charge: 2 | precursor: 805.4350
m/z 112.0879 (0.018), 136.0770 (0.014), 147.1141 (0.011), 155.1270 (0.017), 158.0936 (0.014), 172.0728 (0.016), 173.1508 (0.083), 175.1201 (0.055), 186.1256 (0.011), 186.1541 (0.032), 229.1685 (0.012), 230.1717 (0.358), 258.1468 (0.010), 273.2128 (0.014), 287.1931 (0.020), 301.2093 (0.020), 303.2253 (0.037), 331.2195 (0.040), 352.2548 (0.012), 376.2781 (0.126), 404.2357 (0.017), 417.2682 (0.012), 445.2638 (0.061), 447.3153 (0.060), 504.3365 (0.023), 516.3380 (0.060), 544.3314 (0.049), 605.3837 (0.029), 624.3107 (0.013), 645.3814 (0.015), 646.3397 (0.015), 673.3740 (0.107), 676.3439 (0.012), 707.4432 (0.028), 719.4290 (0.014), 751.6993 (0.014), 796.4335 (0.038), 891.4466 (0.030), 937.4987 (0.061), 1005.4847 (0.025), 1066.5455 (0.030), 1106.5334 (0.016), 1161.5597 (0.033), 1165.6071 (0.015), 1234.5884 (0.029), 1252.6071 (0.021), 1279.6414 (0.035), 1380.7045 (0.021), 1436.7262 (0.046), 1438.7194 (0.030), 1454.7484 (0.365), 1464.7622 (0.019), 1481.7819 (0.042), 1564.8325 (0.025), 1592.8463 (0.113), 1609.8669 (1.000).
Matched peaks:
tag ion 230.1717
a1 303.2253
b1 331.2195
y1 376.2781
a2 417.2682
b2 445.2638
y2 504.3365
a3 516.3380
b3 544.3314
y3 605.3837
a4 645.3814
b4 673.3740
y4 719.4290
precursor-H2O++ 796.4335
b6 891.4466
y6 937.4987
b7 1005.4847
y7 1066.5455
b8 1106.5334
y8 1165.6071
b9 1234.5884
y9 1279.6414
precursor 1609.8669
Suggested sequence: [TMT6plex]-TNVEMSNTQK[TMT6plex]
ID confidence: confident, 99%
Mods: a TMT 6/10/11-plex tag on the N-terminus and a TMT 6/10/11-plex tag on K10
Share of listed intensity explained: 64%
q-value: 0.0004
Protein match: Peptide chain release factor 2 (prfB, A0AAE5ZBJ8)
Residues: 340-349
Protein's organism: Cupriavidus necator
Precursor neutral mass: 1608.855 Da
Residues the ladder does not order: M5-S6

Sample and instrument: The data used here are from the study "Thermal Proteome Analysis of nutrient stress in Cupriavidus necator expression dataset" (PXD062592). Taxonomy: Cupriavidus necator H16. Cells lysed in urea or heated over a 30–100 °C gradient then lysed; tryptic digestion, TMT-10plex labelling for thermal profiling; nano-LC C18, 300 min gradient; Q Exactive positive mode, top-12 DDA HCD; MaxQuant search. Experimental condition: strain: H16; material: cells. Cleaved with trypsin. Mass spectrometer used: Q Exactive. Fragment m/z values are singly charged equivalents where a charge could be assigned, and as recorded otherwise.